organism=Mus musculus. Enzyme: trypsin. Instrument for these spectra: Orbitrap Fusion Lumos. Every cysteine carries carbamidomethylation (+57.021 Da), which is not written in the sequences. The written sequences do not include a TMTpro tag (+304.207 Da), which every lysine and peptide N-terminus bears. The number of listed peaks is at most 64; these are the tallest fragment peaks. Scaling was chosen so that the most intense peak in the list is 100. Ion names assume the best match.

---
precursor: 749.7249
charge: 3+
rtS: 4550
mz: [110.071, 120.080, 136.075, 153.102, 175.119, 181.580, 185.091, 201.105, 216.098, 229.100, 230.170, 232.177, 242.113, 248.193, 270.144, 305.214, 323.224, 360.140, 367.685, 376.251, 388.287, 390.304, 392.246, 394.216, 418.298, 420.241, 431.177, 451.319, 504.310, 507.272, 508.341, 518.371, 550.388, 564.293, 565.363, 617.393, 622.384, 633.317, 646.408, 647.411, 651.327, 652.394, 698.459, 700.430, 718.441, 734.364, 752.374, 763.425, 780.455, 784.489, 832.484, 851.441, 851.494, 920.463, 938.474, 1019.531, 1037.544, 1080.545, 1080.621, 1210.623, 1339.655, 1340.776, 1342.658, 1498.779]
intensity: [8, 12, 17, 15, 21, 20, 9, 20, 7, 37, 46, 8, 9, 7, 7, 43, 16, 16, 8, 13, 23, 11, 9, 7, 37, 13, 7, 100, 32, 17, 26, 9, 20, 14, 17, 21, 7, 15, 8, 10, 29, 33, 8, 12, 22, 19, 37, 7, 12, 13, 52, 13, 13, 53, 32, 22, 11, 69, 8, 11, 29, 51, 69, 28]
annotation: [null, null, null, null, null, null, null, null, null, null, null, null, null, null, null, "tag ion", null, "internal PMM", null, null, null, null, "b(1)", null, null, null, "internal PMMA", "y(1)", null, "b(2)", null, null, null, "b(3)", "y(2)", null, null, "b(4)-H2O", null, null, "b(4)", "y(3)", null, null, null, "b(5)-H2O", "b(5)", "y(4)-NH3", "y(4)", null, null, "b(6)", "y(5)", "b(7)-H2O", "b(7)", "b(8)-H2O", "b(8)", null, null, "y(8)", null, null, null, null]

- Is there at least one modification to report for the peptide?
  Nope.

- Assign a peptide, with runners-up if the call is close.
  {"SDGSTVSVPMMAQSNK": "very strong"}

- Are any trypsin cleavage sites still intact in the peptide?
  No site was missed.

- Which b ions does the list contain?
  b1, b2, b3, b4, b5, b6, b7 and b8.